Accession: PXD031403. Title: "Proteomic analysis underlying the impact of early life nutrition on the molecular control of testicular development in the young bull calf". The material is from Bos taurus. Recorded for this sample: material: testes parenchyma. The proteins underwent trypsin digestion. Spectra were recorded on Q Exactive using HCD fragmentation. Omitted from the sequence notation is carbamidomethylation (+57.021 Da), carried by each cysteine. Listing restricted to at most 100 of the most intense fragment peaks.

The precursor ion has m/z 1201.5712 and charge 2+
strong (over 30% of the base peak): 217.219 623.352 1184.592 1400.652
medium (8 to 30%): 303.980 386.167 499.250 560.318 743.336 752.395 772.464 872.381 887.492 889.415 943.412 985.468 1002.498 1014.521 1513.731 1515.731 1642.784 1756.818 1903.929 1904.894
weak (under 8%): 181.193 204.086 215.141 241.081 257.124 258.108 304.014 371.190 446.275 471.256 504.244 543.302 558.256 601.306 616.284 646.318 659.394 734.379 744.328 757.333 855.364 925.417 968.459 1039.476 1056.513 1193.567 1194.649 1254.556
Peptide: GAQEIFNELPCEYVEPHELK
Estimated probability: 0.99
Modifications: only the fixed ones; Bond coverage: 10 of 19
Peak labels: 257.124 -> b3; 258.108 -> int. QE; 371.190 -> int. QEI; 386.167 -> b4; 471.256 -> a5; 499.250 -> b5; 504.244 -> int. EIFN; 623.352 -> y5; 646.318 -> b6; 734.379 -> y6-H2O; 743.336 -> b7-NH3; 752.395 -> y6; 872.381 -> b8-NH3; 889.415 -> b8; 985.468 -> b9-NH3; 1002.498 -> b9; 1014.521 -> y8; 1400.652 -> y11; 1513.731 -> y12; 1642.784 -> y13; 1756.818 -> y14